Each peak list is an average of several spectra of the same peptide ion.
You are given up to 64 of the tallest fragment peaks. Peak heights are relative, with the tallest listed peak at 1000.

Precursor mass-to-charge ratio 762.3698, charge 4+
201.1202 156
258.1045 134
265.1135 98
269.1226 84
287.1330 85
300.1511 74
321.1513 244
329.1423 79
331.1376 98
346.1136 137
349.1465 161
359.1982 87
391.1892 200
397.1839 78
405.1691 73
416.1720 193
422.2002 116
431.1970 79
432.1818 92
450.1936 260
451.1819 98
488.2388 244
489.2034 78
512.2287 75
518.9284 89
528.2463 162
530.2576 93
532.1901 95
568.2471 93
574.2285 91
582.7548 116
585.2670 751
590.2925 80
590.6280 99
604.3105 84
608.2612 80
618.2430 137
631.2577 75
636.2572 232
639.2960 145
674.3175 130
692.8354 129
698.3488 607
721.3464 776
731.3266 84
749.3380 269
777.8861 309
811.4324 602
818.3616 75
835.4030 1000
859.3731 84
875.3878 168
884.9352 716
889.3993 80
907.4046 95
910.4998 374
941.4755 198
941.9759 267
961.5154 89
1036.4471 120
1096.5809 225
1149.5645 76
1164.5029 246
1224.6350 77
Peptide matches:
1. GGAYTGEISAEQ[Deamidated]LVDIGC[Carbamidomethyl]QWVILGHSER [0.99]
Modifications: deamidation on Q12 and carbamidomethylation on C18
Formula: C132H204N36O45S
Assigned peaks: internal IS (201.1202) | internal YT (265.1135) | y_2-NH3 (287.1330) | internal GEI (300.1511) | a_4 (321.1513) | b_4-H2O (331.1376) | internal GC[Carbamidomethyl]Q (346.1136) | b_4 (349.1465) | y_3 (391.1892) | a_5 (422.2002) | b_5-H2O (432.1818) | b_5 (450.1936) | internal YTGE (451.1819) | b_6-H2O (489.2034) | y_13(3+) (518.9284) | y_4 (528.2463) | internal GC[Carbamidomethyl]QW (532.1901) | y_5-NH3 (568.2471) | y_5 (585.2670) | y_15(3+) (590.2925) | y_15(3+) isotope (590.6280) | y_10-NH3(2+) (604.3105) | a_7 (608.2612) | b_7-H2O (618.2430) | b_7 (636.2572) | y_11(2+) (692.8354) | y_6 (698.3488) | y_12(2+) (721.3464) | b_8-H2O (731.3266) | b_8 (749.3380) | y_13(2+) (777.8861) | y_7 (811.4324) | b_9-H2O (818.3616) | y_14(2+) (835.4030) | y_15(2+) (884.9352) | b_10-H2O (889.3993) | b_10 (907.4046) | y_8 (910.4998) | y_16(2+) (941.4755) | y_16(2+) isotope (941.9759) | b_11 (1036.4471) | y_9 (1096.5809) | y_10 (1224.6350)

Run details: The sample under study is from Zea mays. The fragmentation method was CID.